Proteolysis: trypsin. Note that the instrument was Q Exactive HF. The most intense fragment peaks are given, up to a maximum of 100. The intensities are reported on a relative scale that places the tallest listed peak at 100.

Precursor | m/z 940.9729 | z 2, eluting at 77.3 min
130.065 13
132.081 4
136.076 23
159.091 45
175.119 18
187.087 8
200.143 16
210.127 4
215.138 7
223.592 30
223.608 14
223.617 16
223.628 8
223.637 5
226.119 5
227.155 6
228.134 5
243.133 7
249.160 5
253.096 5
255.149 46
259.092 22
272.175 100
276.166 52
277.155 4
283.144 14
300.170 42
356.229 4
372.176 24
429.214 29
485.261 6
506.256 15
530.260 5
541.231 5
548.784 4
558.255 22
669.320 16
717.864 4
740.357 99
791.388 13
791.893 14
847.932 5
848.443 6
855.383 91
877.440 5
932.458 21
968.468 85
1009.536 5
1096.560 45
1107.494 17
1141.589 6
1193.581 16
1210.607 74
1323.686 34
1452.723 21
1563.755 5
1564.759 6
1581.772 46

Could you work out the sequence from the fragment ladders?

Converting the precursor at m/z 940.9729 (2+) to neutral mass gives 1879.931 Da.

y fragments, read from the C-terminus, starting with one water and one proton (19.018):
y1 175.119: +156.101 = R
y2 276.166: +101.047 = T
y4 506.256: +230.090 = tentatively E + T, or M + V, order unknown
y5 669.320: +163.064 = Y
y6 740.357: +71.037 = A
y7 855.383: +115.026 = D
y8 968.468: +113.085 = L/I
y9 1096.560: +128.092 = K
y10 1210.607: +114.047 = N
y11 1323.686: +113.079 = L/I
y12 1452.723: +129.037 = E
y13 1581.772: +129.049 = E
Step from the last y ion to MH+: 299.17 = tentatively L/I + W, order unknown

We read the b series from the N-terminus, starting from a proton (1.007):
b2 300.170: +299.163 = tentatively L/I + W, order unknown
b3 429.214: +129.044 = E
b4 558.255: +129.041 = E
b(n) 1141.589: +583.334 = a gap, left open

Partial sequence: {299.163}EELNKLDAY{230.090}TR. L is written for L/I.

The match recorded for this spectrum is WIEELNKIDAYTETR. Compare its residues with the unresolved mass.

WI accounts for the 299.163 gap (calc. 299.163).
TE accounts for the 230.090 gap (calc. 230.090).
The peptide's calculated mass is 1879.932 Da.

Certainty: 99%
Peak assignments: y1 175.119, y2 276.166, y4 506.256, y5 669.320, y6 740.357, y7 855.383, y8 968.468, y9 1096.560, y9^2 548.784, y10 1210.607, y11 1323.686, y12 1452.723, y13 1581.772, y13^2 791.388, y14^2 847.932, b2 300.170, b3 429.214, b4 558.255, b9 1141.589, y10-17 1193.581, y12-18^2 717.864, y13-18 1563.755, y13-17 1564.759, b8-17 1009.536, a2 272.175, a4 530.260, parent-17^2 932.458, internal-IE-28 215.138, internal-LN 228.134, internal-IE 243.133, internal-EE 259.092, internal-LNK 356.229, internal-IEE 372.176, internal-IEEL 485.261, immonium Y 136.076, immonium W 159.091, y13^2 13C 791.893